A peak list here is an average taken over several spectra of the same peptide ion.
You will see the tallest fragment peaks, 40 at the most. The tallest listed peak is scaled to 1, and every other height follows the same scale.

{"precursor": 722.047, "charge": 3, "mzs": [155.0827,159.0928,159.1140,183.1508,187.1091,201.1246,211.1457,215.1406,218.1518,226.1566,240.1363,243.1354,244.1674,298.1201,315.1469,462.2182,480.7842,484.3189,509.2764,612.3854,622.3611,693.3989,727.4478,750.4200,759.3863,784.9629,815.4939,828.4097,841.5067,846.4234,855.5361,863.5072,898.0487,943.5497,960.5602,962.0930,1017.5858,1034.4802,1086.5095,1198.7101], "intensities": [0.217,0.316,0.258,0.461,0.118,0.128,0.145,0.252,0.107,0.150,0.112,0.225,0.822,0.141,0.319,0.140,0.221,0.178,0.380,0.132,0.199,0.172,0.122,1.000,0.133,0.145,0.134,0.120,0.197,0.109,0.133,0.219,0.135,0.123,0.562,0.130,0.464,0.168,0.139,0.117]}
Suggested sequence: WQFPTVSMGLGPIGAIYQAK
Chance of being right: 99%
Modified residues: none
Theoretical neutral mass: 2163.1187 Da
Intensity explained: 65%
Bonds covered: 13 of 19
Protein match: Pyruvate dehydrogenase E1 component (aceE, P0AFG8)
Position in protein: 188-207
Fragment ions: 750.4200 y7 | 960.5602 y9 | 1017.5858 y10 | 183.1508 PI-CO internal | 509.2764 y4 | 315.1469 b2 | 159.0928 imm W | 159.1140 VS-CO internal | 480.7842 y9^2+ | 863.5072 y8 | 155.0827 GP internal | 622.3611 y5 | 693.3989 y6 | 1034.4802 b9 | 211.1457 PI internal | 298.1201 b2-NH3 | 462.2182 b3 | 759.3863 b6 | 201.1246 y2-NH3 | 828.4097 b7-H2O | 187.1091 VS internal | 846.4234 b7 | 218.1518 y2

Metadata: The material is from Escherichia coli. Fragmentation technique: HCD.